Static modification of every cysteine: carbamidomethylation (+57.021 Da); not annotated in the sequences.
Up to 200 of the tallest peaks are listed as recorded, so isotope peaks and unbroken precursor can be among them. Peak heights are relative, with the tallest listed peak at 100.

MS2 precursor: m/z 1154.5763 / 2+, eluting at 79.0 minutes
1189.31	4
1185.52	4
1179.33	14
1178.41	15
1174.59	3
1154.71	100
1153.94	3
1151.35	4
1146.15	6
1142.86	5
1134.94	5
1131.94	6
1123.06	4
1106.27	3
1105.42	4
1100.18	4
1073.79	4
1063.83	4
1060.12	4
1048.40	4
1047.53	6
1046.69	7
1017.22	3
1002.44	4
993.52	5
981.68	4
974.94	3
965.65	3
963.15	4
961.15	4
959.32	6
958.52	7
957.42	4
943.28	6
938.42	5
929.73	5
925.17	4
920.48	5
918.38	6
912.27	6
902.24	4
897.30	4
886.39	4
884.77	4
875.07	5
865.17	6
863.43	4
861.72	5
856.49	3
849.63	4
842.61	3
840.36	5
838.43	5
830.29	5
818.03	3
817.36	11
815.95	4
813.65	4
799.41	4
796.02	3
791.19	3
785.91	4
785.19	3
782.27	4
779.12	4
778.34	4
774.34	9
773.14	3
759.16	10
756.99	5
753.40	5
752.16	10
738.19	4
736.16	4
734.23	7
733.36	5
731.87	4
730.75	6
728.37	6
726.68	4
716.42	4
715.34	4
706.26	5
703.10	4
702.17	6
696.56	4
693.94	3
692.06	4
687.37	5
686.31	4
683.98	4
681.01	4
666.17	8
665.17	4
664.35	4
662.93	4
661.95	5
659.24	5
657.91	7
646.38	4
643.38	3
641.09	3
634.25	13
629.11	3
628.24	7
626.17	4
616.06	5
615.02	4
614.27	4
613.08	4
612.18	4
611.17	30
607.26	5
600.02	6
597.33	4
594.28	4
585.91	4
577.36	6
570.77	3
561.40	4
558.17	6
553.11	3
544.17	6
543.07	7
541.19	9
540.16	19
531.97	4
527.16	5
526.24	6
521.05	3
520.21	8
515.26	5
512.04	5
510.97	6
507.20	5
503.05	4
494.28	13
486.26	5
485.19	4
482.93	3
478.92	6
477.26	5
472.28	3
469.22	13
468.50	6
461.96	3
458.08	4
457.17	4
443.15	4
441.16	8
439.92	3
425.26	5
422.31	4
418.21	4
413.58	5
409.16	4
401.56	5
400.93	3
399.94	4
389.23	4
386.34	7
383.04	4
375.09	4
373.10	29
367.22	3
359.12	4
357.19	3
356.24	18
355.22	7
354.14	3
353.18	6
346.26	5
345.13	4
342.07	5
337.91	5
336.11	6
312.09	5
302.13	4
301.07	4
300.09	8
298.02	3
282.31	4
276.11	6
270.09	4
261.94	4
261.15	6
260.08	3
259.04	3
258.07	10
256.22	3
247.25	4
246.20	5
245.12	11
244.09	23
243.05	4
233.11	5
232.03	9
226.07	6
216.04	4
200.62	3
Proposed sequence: (pyro)-QFPLAAYQDLMETPLIFDGR, 99%
Molecular formula: C107H158N24O31S; Precursor mass error: +5.8 ppm; Share of listed intensity explained: 16%; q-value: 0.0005; Source protein: UDP-glucose 6-dehydrogenase YwqF (ywqF, P96718); Protein positions: 391-410; Precursor neutral mass: 2307.138 Da
Identified fragments: 232.03 [y2]; 356.24 [b3]; 357.19 [b3 isotope]; 469.22 [b4]; 494.28 [y4]; 540.16 [b5]; 541.19 [b5 isotope]; 594.28 [b6-NH3]; 607.26 [y5]; 611.17 [b6]; 612.18 [b6 isotope]; 774.34 [b7]; 817.36 [y7]; 902.24 [b8]; 918.38 [y8]; 1178.41 [y10]; 1179.33 [y10 isotope]

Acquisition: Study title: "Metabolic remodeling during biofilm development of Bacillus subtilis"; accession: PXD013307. Species: Bacillus subtilis subsp. subtilis NCIB 3610 = ATCC 6051 = DSM 10. Proteolytic enzyme: trypsin. Fragmentation was carried out by HCD. Fragments were measured at unit resolution, so match them within 0.5 m/z.